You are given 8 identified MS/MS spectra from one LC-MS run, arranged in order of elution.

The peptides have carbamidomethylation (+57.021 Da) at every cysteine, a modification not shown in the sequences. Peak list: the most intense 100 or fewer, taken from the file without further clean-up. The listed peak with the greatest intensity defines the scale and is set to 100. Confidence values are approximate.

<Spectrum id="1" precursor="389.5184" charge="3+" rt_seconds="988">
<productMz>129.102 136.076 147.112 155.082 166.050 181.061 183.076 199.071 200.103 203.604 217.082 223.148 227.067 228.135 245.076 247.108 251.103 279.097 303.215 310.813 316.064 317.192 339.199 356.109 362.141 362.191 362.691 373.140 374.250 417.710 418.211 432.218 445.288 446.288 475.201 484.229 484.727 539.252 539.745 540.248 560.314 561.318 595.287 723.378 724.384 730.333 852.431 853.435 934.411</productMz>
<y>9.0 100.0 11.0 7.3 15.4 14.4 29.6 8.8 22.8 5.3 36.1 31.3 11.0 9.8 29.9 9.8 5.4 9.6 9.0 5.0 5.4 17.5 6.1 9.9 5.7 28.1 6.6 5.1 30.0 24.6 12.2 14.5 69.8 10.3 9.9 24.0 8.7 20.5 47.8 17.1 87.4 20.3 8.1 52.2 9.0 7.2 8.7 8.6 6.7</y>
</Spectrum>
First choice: AQDEYDAARK - 0.99
Modifications: none | Mass error: -2.6 ppm | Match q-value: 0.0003 | Neutral mass: 1165.533 Da | Order not fixed by the main ion series: A1-Q2
Explained peaks: immonium Y (136.076) | y5 (560.314) | y4 (445.288) | y6 (723.378) | y9-17(2+) (539.745) | int. DE-28 (217.082) | y4(2+) (223.148) | y3 (374.250) | int. DE (245.076) | b2-17 (183.076) | y6(2+) (362.191) | y7-18(2+) (417.710) | y8(2+) (484.229) | b2 (200.103) | y9-18(2+) (539.252) | y5 13C (561.318) | y9-17(2+) 13C (540.248) | y7-18(2+) 13C (418.211) | y1 (147.112) | int. DE-18 (227.067) | y4 13C (446.288) | int. YD (279.097) | y6 13C (724.384) | y2 (303.215) | y1-18 (129.102) | y7 (852.431) | y8(2+) 13C (484.727) | y7 13C (853.435) | y6(2+) 13C (362.691) | int. YD-28 (251.103)

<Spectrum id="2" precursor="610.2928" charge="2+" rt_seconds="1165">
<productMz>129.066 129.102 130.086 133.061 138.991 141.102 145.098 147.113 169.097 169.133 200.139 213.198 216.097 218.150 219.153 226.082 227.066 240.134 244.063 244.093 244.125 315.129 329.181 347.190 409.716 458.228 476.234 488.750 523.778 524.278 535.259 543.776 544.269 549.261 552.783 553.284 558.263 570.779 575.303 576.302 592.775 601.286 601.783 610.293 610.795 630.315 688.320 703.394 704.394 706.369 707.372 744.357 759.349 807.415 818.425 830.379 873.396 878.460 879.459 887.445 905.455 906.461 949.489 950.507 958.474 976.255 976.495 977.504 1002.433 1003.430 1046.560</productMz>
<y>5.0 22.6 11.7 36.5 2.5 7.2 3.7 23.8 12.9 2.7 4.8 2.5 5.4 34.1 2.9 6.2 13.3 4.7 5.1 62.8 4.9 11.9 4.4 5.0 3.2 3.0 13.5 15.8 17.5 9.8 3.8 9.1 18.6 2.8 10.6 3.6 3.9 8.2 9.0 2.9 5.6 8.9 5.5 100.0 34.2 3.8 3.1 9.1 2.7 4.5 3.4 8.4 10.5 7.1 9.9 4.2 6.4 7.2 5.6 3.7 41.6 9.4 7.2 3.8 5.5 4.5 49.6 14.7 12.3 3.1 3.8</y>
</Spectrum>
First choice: DQASDKVEEAK - 0.99
Modifications: none | Mass error: -1.4 ppm | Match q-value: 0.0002 | Neutral mass: 1218.571 Da | Order not fixed by the main ion series: none
Explained peaks: parent(2+) (610.293) | b2 (244.093) | y9 (976.495) | y8 (905.455) | parent(2+) 13C (610.795) | y2 (218.150) | y1 (147.113) | y1-18 (129.102) | y10-17(2+) (544.269) | y9(2+) (488.750) | y9 13C (977.504) | y4 (476.234) | b2-17 (227.066) | b9 (1002.433) | b3 (315.129) | y1-17 (130.086) | y10(2+) (552.783) | y7 (818.425) | y8 13C (906.461) | y10-18(2+) (543.776) | y6 (703.394) | y5 (575.303) | parent-18(2+) (601.286) | b7 (744.357) | b8 (873.396) | b2-18 (226.082) | y9-18 (958.474) | parent-18(2+) 13C (601.783) | a2 (216.097) | y3 (347.190) | y2-18 (200.139) | y3-18 (329.181) | y8-18 (887.445) | y10(2+) 13C (553.284) | y7(2+) (409.716) | b9 13C (1003.430) | y4-18 (458.228) | y5 13C (576.302) | y2 13C (219.153) | y6 13C (704.394)

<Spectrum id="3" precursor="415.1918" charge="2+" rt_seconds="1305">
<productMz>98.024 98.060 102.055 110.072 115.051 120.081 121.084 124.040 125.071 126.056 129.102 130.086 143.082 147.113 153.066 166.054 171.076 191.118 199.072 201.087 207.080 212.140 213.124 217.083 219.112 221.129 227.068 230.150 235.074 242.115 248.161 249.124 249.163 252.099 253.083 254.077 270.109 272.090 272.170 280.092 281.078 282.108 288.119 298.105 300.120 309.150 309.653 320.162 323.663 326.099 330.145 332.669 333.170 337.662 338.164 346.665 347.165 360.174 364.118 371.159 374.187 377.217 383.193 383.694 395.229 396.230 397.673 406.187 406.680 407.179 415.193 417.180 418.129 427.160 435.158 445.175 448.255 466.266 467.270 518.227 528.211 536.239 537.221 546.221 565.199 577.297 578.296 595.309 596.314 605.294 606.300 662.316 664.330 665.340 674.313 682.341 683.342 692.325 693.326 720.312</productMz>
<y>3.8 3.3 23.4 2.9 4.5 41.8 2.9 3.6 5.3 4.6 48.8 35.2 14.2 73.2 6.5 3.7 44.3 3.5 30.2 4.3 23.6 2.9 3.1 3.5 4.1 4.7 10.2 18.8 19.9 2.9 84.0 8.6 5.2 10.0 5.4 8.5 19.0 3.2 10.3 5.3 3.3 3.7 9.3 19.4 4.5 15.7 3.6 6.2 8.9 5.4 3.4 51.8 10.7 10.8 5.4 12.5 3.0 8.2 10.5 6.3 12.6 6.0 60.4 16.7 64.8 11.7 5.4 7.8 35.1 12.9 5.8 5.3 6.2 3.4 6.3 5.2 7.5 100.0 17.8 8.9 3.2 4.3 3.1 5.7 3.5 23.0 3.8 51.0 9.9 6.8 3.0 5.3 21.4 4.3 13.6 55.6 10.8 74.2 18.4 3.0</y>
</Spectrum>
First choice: M(ox)SEAFTK - 0.99
Modifications: oxidation on M1 | Mass error: +0.4 ppm | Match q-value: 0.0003 | Neutral mass: 828.369 Da | Order not fixed by the main ion series: none
Explained peaks: y4 (466.266) | y2 (248.161) | y1 (147.113) | y3 (395.229) | parent-64(2+) (383.193) | y6 (682.341) | y6-18(2+) (332.669) | y5 (595.309) | y1-18 (129.102) | b2-64 (171.076) | immonium F (120.081) | y1-17 (130.086) | parent-17(2+) (406.680) | int. SE-18 (199.072) | a2 (207.080) | immonium E (102.055) | y5-18 (577.297) | y6-18 (664.330) | b2 (235.074) | int. SEA-18 (270.109) | y2-18 (230.150) | y4 13C (467.270) | parent-64(2+) 13C (383.694) | parent-17(2+) 13C (407.179) | y3 13C (396.230) | y6 13C (683.342) | y6-18(2+) 13C (333.170) | b3 (364.118) | y5 13C (596.314) | int. SEA (288.119) | b5-64 (518.227) | int. FT (249.124) | parent-18(2+) (406.187) | y4-18 (448.255) | b4-64 (371.159) | b4 (435.158) | int. AFT (320.162) | y3-18 (377.217) | parent(2+) (415.193) | y2 13C (249.163) | int. FT-28 (221.129) | b3-64 (300.120) | int. EA (201.087) | int. AF (219.112) | y5-18 13C (578.296) | int. SE (217.083) | int. AF-28 (191.118) | immonium F 13C (121.084)

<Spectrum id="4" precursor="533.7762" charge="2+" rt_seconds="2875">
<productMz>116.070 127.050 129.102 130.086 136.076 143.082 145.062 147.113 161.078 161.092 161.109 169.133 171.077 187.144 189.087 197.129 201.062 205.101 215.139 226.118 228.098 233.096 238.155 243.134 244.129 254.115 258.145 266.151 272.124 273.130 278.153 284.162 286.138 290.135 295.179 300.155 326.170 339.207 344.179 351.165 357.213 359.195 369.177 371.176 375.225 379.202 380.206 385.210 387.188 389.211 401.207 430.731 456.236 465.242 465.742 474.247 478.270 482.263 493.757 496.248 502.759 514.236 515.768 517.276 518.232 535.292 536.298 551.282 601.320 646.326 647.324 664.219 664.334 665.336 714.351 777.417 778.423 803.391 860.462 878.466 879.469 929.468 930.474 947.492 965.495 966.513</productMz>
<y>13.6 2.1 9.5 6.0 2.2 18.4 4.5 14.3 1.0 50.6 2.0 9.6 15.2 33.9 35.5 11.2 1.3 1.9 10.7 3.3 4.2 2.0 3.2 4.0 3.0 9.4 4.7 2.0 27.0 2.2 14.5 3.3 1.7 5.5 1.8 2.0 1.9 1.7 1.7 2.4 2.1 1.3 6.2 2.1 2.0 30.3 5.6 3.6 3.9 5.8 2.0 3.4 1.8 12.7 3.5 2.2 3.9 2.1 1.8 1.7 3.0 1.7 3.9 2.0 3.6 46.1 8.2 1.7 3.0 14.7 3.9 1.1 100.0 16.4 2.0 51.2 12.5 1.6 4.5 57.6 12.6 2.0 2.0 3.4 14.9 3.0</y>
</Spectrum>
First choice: TSTIEGVTMK - 0.99
Modifications: none | Mass error: +0.2 ppm | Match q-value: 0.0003 | Neutral mass: 1065.538 Da | Order not fixed by the main ion series: E5-G6
Explained peaks: y6 (664.334) | y8 (878.466) | y7 (777.417) | a2 (161.092) | b2 (189.087) | int. TI-28 (187.144) | y3 (379.202) | b3-18 (272.124) | y6 13C (665.336) | b2-18 (171.077) | y9 (965.495) | y6-18 (646.326) | y2 (278.153) | y1 (147.113) | y8 13C (879.469) | y7 13C (778.423) | int. TI-18 (197.129) | int. TI (215.139) | y1-18 (129.102) | y1-17 (130.086) | y7(2+) (389.211) | y3 13C (380.206) | b3 (290.135) | int. GVT (258.145) | y8-18 (860.462) | int. IE (243.134) | int. EGVT (387.188) | y6-18 13C (647.324) | y4 (478.270) | b4-18 (385.210) | y9-18 (947.492) | y8-18(2+) (430.731) | y9-18(2+) (474.247) | b3-18 13C (273.130) | int. IEG (300.155) | y5-18 (517.276) | int. TM (233.096) | int. TM-28 (205.101) | int. TIE-18 (326.170) | int. TIE (344.179) | int. EGV (286.138)

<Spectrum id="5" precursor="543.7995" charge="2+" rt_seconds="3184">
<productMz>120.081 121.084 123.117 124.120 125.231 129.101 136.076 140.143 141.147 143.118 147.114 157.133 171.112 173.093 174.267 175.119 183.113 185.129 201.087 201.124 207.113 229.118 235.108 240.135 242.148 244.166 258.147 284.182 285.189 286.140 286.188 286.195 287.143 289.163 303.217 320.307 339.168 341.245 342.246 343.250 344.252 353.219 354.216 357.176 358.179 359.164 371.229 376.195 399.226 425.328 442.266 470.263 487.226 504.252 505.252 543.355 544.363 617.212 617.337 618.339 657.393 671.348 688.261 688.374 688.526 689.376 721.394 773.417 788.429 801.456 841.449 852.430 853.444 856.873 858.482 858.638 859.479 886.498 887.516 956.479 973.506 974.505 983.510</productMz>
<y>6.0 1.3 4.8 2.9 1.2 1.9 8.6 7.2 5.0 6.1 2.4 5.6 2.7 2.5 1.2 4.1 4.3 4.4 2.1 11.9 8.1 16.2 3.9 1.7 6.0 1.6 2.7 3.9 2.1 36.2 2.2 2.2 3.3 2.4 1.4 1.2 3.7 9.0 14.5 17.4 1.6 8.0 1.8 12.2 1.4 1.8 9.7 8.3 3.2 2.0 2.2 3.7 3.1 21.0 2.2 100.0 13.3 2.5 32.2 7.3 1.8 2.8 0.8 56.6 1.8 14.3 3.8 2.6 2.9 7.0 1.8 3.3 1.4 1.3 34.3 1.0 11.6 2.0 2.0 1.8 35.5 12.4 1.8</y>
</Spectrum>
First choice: IDGLAIQSNR - 0.99
Modifications: none | Mass error: +1.4 ppm | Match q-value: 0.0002 | Neutral mass: 1085.584 Da | Order not fixed by the main ion series: none
Explained peaks: y6 (688.374) | b3 (286.140) | y9 (973.506) | y8 (858.482) | y5 (617.337) | y4 (504.252) | b2 (229.118) | y6 13C (689.376) | y9 13C (974.505) | int. DGLA (357.176) | a2 (201.124) | y8 13C (859.479) | a4 (371.229) | y3 (376.195) | y5 13C (618.339) | y7 (801.456) | int. GL-28 (143.118) | int. IQ (242.148) | int. LA-28 (157.133) | int. LA (185.129) | y1 (175.119) | b5 (470.263) | b3 13C (287.143) | b4 (399.226) | y4-17 (487.226) | y6-17 (671.348) | a3 (258.147) | int. GL (171.112) | y2 (289.163) | y4 13C (505.252) | a5 (442.266) | y8-17 (841.449) | y3-17 (359.164) | y9-17 (956.479) | int. DGLA 13C (358.179)

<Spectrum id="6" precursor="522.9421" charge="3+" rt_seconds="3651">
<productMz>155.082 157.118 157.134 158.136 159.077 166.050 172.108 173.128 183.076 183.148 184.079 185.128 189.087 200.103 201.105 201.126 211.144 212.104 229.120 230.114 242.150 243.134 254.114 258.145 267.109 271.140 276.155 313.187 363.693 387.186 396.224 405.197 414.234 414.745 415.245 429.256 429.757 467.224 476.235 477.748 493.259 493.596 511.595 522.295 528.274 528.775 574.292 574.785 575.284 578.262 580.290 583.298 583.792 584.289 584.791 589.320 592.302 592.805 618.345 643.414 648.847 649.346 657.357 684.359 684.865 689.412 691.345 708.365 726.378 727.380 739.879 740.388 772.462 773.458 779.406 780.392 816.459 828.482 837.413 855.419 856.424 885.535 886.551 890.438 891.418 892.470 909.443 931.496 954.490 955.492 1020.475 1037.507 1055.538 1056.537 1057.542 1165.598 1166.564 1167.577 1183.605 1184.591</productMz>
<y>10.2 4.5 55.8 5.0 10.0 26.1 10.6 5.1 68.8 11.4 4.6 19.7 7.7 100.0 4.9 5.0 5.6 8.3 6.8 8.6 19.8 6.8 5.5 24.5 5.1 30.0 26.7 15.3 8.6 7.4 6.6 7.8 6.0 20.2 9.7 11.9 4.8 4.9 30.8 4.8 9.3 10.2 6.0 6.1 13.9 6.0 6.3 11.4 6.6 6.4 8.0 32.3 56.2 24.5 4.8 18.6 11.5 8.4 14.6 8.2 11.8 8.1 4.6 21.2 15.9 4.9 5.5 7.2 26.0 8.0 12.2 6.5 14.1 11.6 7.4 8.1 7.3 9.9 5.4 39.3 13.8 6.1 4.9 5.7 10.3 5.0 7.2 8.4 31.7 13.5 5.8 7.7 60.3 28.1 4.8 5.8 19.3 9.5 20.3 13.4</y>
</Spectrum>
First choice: AQAIQTVEHIAEEK - 0.99
Modifications: none | Mass error: -0.3 ppm | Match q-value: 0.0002 | Neutral mass: 1565.804 Da | Order not fixed by the main ion series: A1-Q2, E13-K14
Explained peaks: b2 (200.103) | b2-17 (183.076) | y9 (1055.538) | y10-17(2+) (583.792) | int. AI-28 (157.134) | y7 (855.419) | y10-18(2+) (583.298) | y8 (954.490) | y4 (476.235) | b3 (271.140) | y9 13C (1056.537) | y2 (276.155) | y6 (726.378) | y2-18 (258.145) | y10-17(2+) 13C (584.289) | y12(2+) (684.359) | y10 (1183.605) | int. IQ (242.150) | int. AI (185.128) | y10-17 (1166.564) | y5 (589.320) | y12(2+) 13C (684.865) | int. QAI (313.187) | y9(2+) (528.274) | y7 13C (856.424) | y8 13C (955.492) | y13-17(2+) (739.879) | y11(2+) (648.847) | y10(2+) (592.302) | a2 (172.108) | y10-17 13C (1167.577) | int. QT (230.114) | y6(2+) (363.693) | y10(2+) 13C (592.805) | int. QT-18 (212.104) | y11(2+) 13C (649.346) | y6 13C (727.380) | y3 (405.197) | y3-18 (387.186) | y6-18 (708.365) | int. VE (229.120) | int. AIQT (414.234) | y9(2+) 13C (528.775) | b3-17 (254.114) | y7-18 (837.413) | int. EH (267.109) | int. AI-28 13C (158.136) | b2 13C (201.105) | int. TVEH (467.224) | y10-17(2+) 13C2 (584.791) | y8(2+) (477.748) | y9 13C2 (1057.542) | b2-17 13C (184.079)

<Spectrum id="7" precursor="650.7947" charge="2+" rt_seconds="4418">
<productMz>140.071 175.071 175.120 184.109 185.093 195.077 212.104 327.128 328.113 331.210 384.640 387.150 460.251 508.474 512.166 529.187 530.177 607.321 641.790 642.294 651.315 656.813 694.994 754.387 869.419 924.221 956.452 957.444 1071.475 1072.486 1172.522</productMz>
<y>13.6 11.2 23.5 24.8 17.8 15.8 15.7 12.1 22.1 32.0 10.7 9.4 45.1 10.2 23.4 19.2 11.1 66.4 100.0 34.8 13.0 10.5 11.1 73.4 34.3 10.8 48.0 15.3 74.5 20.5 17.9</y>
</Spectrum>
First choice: QTDSDFFEGVR - 0.99
Modifications: none | Mass error: +1.3 ppm | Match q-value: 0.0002 | Neutral mass: 1299.575 Da | Order not fixed by the main ion series: G9-V10
Explained peaks: parent-18(2+) (641.790) | y9 (1071.475) | y6 (754.387) | y5 (607.321) | y8 (956.452) | y4 (460.251) | parent-18(2+) 13C (642.294) | y7 (869.419) | y3 (331.210) | y1 (175.120) | b3-17 (328.113) | y9 13C (1072.486) | b5-18 (529.187) | y10 (1172.522) | b2-18 (212.104) | b3-18 (327.128) | b5-17 (530.177)

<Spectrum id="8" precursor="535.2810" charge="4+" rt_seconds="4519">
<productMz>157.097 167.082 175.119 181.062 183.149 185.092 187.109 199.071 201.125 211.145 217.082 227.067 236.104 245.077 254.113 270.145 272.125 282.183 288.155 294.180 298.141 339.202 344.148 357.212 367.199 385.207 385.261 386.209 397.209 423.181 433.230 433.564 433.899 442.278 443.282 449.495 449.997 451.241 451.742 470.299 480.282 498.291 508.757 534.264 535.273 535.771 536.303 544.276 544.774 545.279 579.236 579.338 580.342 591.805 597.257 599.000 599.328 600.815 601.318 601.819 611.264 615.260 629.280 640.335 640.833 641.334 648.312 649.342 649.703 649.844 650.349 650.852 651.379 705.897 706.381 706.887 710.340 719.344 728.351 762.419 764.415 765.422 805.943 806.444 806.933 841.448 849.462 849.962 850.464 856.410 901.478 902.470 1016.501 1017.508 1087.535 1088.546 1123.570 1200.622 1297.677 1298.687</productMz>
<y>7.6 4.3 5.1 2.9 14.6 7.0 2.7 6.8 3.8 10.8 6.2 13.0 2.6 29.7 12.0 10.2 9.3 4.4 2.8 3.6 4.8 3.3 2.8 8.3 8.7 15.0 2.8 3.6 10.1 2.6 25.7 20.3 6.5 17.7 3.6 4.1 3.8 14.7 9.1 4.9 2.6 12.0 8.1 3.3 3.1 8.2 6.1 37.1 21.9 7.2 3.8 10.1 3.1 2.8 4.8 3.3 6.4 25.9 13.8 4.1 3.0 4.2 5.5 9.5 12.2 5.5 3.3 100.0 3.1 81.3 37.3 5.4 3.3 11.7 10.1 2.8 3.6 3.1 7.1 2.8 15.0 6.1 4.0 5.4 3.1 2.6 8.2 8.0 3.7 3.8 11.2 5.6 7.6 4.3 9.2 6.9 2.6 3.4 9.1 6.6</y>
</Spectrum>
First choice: EDVPSSLLPLADHNAHGPLR - 0.99
Modifications: none | Mass error: +1.5 ppm | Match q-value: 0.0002 | Neutral mass: 2137.095 Da | Order not fixed by the main ion series: E1-D2, N14-A15, P18-L19
Explained peaks: y12(2+) (649.342) | y12(2+) 13C (649.844) | y12(2+) 13C2 (650.349) | y10(2+) (544.276) | b2 (245.077) | y11(2+) (600.815) | y12(3+) (433.230) | y10(2+) 13C (544.774) | y12(3+) 13C (433.564) | y4 (442.278) | y7 (764.415) | int. PSSL (385.207) | y8(2+) (451.241) | int. LP-28 (183.149) | y11(2+) 13C (601.318) | b2-18 (227.067) | y12-17(2+) (640.833) | int. PSSLL (498.291) | int. PSS-18 (254.113) | y8 (901.478) | int. LP (211.145) | int. SSL-18 (270.145) | y5 (579.338) | int. PLAD (397.209) | y12-18(2+) (640.335) | int. PSS (272.125) | y10 (1087.535) | y12 (1297.677) | y8(2+) 13C (451.742) | y16(2+) (849.462) | y9(2+) (508.757) | y16(2+) 13C (849.962) | y9 (1016.501) | int. PS-28 (157.097) | y10(2+) 13C2 (545.279) | b7 (728.351) | int. PS (185.092) | y10 13C (1088.546) | y12 13C (1298.687) | y12(3+) 13C2 (433.899) | a2 (217.082) | y7 13C (765.422) | y12-17(2+) 13C (641.334) | y15(2+) 13C (806.444) | y12(2+) 13C3 (650.852) | y1 (175.119) | b6-18 (597.257) | int. PLA (282.183) | int. PS-18 (167.082) | y9 13C (1017.508) | b6 (615.260) | y17(4+) (449.495) | y11(2+) 13C2 (601.819) | y15(2+) (805.943) | int. SL (201.125) | y16(2+) 13C2 (850.464) | b7-18 (710.340) | int. PSSL 13C (386.209) | y4 13C (443.282) | y11 (1200.622) | y17(3+) (599.000) | int. PLADH (534.264) | int. PLADHN (648.312) | y5 13C (580.342) | int. SSL (288.155) | b3 (344.148) | y3 (385.261) | y11-18(2+) (591.805) | y14(2+) (762.419) | b4-18 (423.181)

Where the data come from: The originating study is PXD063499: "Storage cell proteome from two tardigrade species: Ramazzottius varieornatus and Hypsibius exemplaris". The study covers Ramazzottius varieornatus and Hypsibius exemplaris. Two tardigrade species with different desiccation tolerance were compared by proteomics of their isolated storage cells, aiming to identify protein differences that could explain the tolerance disparity. Storage cells were isolated from starved adult animals of each species. Conditions of this sample: material: storage cells; treatment: starved 48 h. Digestion protease: trypsin. Instrument and fragmentation method: Orbitrap Exploris 480, HCD.